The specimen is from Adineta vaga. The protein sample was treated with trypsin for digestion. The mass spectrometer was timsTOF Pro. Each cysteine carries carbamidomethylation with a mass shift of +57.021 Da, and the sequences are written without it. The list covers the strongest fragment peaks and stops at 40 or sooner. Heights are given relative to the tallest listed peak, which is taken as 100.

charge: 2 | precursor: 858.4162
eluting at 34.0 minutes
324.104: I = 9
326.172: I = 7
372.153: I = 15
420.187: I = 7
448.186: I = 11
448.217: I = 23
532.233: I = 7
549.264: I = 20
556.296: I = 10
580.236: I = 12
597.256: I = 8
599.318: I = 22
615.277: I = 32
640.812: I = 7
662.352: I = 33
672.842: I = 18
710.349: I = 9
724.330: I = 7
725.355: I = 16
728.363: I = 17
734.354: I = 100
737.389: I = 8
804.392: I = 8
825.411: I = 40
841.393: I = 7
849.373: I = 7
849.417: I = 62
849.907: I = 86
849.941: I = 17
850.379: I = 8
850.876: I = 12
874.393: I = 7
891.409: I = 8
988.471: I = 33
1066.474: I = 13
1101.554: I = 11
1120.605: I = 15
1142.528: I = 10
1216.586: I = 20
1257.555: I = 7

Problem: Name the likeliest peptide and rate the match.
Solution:
* ENQKDIYYITGESR, probability 0.99

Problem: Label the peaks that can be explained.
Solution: 448.217 -> y4; 549.264 -> y5; 662.352 -> y6; 825.411 -> y7; 988.471 -> y8; 1101.554 -> y9; 1216.586 -> y10; 672.842 -> y11^2+; 372.153 -> b3; 615.277 -> b5; 728.363 -> b6; 891.409 -> b7; 532.233 -> y5-NH3; 597.256 -> b5-H2O; 710.349 -> b6-H2O; 874.393 -> b7-NH3; 849.417 -> prec-H2O^2+; 849.907 -> prec-NH3^2+

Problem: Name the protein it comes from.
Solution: Hsp82 (B3G402), residues 480 to 493; the same sequence is also encoded elsewhere (other genes: 10).